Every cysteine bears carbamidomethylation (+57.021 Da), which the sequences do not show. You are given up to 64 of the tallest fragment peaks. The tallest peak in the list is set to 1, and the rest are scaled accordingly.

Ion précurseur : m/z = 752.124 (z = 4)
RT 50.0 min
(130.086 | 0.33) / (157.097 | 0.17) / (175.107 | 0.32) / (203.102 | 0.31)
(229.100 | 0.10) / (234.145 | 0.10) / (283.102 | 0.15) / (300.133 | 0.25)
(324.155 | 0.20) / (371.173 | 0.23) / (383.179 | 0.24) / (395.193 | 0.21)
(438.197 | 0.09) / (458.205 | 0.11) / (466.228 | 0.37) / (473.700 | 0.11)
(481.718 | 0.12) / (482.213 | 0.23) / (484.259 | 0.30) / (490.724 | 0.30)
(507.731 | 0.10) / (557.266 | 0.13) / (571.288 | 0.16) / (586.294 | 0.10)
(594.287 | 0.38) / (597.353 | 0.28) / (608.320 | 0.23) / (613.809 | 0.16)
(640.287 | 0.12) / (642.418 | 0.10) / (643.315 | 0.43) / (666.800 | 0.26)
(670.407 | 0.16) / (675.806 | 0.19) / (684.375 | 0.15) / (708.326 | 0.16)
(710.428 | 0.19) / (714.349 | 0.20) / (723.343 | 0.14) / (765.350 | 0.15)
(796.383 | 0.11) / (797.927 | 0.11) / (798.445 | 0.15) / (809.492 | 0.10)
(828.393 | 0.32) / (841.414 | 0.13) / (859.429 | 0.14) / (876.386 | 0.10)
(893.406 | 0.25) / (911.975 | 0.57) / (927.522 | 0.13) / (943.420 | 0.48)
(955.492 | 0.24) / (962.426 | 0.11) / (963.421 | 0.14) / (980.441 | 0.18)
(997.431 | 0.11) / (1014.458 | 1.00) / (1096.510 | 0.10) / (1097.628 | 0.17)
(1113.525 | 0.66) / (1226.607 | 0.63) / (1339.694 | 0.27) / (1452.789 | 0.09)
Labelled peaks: 234.145 y2 +SK, 586.294 y6, 643.315 y7 +G, 714.349 y8 +A, 828.393 y9 +N, 943.420 y10 +D, 1014.458 y11 +A, 507.731 y11++, 1113.525 y12 +V, 557.266 y12++, 1226.607 y13 +L, 613.809 y13++, 1339.694 y14 +I, 1452.789 y15 +L, 797.927 y17++ +AA, 911.975 y19++ +PM, 608.320 y19+++, 955.492 y20++ +S, 203.102 b2 +TT, 796.383 b8, 130.086 y1-NH3, 997.431 y11-NH3, 893.406 b9-NH3, 175.107 a2, 229.100 internal PM, 324.155 internal PPE, 371.173 internal PMAA, 395.193 internal PPEA, 466.228 internal PPEAA, 484.259 internal PMAAL, 594.287 internal PPEAAQ
Shortlist:
1) TTPPEAAQNGQSPMAALILVADNAGGSHASK selected as M+1	0.90
Modifications: none; Formula: C126H206N38O45S; Protein match: Interferon regulatory factor 2-binding protein 2 (IRF2BP2, Q7Z5L9); Taxon: Homo sapiens; Precursor neutral mass: 3004.467 Da (M+1 peak); Residues the ladder does not order: P3-Q8, N9-Q11, P13-M14, G26-A29, S30-K31

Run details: The sample originates from Homo sapiens. Enzyme: trypsin. These are HCD spectra.